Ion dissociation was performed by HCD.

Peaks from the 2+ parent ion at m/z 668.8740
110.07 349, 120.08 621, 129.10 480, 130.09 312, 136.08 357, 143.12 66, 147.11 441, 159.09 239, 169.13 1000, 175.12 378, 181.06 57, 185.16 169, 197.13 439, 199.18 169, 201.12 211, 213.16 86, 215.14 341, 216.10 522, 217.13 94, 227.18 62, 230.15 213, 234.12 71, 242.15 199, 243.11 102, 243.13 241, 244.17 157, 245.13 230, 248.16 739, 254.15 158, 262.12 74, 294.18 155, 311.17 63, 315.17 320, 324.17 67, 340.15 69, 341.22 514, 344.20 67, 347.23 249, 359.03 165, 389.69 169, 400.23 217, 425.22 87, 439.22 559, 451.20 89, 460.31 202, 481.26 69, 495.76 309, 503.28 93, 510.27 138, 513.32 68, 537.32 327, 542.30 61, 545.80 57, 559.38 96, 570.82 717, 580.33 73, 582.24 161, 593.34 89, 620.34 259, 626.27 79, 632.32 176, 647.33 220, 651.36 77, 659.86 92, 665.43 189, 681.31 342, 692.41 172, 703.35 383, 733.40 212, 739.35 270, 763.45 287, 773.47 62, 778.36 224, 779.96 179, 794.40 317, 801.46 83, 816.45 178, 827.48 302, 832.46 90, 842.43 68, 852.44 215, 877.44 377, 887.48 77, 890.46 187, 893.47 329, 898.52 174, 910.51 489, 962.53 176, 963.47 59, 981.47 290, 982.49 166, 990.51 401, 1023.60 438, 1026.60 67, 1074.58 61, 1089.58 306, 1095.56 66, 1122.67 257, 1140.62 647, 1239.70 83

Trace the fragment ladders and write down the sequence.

From precursor m/z 668.8740 and charge 2+, the neutral mass comes to 1335.733 Da.

Stepping through the y ions from the C-terminus, beginning from water plus a proton (19.018):
y1 147.11: +128.09 = K
y2 248.16: +101.05 = T
y3 347.23: +99.07 = V
y4 460.31: +113.08 = L/I
y5 559.38: +99.07 = V
y7 827.48: +268.10 = maybe H + M; order not shown
y8 898.52: +71.04 = A
y ion 1140.62: +242.10 = maybe N + Q; order not shown
y ion 1239.70: +99.08 = V
Going from the last y ion to the whole peptide (MH+): 97.04 = P

With a proton (1.007) as the starting point, the b ladder from the N-terminus reads:
b2 197.13: +196.12 = maybe P + V; order not shown
b3 254.15: +57.02 = G
b4 311.17: +57.02 = G
b6 510.27: +199.10 = maybe A + Q; order not shown
b7 647.33: +137.06 = H
b8 778.36: +131.03 = M
b9 877.44: +99.08 = V
b10 990.51: +113.07 = L/I
b11 1089.58: +99.07 = V
Delta mass, final b ion to full peptide (MH+ minus water): 229.15 = maybe K + T; order not shown

Joining the ladders at b 311.17 and y 898.52: 128.06 = Q

Peptide matched to the spectrum: PVGGQAHMVLVTK, computed mass 1335.733 Da. The steps do not tell L from I, so the letters chosen there are not shown by the ladders.

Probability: 99%
Marked peaks: 110.07 (immonium H), 129.10 (y1-H2O), 130.09 (y1-NH3), 147.11 (y1), 169.13 (a2), 185.16 (int. VL-CO), 197.13 (b2), 201.12 (int. VT), 213.16 (int. VL), 230.15 (y2-H2O), 243.11 (int. GGQ), 248.16 (y2), 254.15 (b3), 311.17 (b4), 315.17 (b7-H2O++), 324.17 (b7++), 340.15 (int. AHM), 344.20 (int. MVL), 347.23 (y3), 389.69 (b8++), 460.31 (y4), 481.26 (int. HMVL), 495.76 (b10++), 510.27 (b6), 542.30 (y10++), 559.38 (y5), 570.82 (y11++), 620.34 (y12++), 647.33 (b7), 659.86 (precursor-H2O++), 778.36 (b8), 827.48 (y7), 877.44 (b9), 898.52 (y8), 962.53 (a10), 990.51 (b10), 1089.58 (b11), 1140.62 (y11), 1239.70 (y12)